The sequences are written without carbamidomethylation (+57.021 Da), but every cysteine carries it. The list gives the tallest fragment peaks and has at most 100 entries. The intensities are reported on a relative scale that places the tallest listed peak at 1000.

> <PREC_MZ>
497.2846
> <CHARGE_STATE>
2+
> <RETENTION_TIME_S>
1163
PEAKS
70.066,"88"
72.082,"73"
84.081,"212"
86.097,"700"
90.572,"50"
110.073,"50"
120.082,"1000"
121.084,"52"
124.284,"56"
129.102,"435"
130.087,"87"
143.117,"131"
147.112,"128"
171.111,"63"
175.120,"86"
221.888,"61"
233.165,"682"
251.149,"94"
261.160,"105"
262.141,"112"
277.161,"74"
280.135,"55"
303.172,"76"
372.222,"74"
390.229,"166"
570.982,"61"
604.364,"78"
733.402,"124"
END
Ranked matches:
1. FLETIKDK [0.99]
Calculated monoisotopic mass: 992.5542 Da; Precursor error: +0.4 ppm; Matched intensity: 80%; Bonds covered: 5 of 7; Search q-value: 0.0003; Protein's organism: Streptococcus pneumoniae; Measured neutral mass: 992.555 Da; Residues the ladder does not order: F1-L2, T4-I5
Peak labels: 147.11 = y1, 262.14 = y2, 390.23 = y3, 604.36 = y5, 733.40 = y6, 261.16 = b2, 129.10 = y1-H2O, 130.09 = y1-NH3, 372.22 = y3-H2O, 233.17 = a2, 84.08 = K-NH3 immonium, 86.10 = L/I immonium, 120.08 = F immonium, 121.08 = F immonium isotope

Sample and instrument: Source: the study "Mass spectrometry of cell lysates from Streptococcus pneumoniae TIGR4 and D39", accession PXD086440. The study's record names Streptococcus pneumoniae TIGR4 and Streptococcus pneumoniae D39. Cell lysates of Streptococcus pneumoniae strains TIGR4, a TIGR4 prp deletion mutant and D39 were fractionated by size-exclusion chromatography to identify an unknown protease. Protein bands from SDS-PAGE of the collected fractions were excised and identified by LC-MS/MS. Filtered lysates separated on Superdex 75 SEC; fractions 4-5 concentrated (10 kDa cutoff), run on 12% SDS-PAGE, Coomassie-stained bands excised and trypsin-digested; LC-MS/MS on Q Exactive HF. Conditions of this sample: strain: TIGR4; genotype: wild type; material: cell lysate; extract: size-exclusion fractions 4-5, >10 kDa, SDS-PAGE band. The protein sample was treated with trypsin for digestion. Analysis was carried out on Q Exactive HF.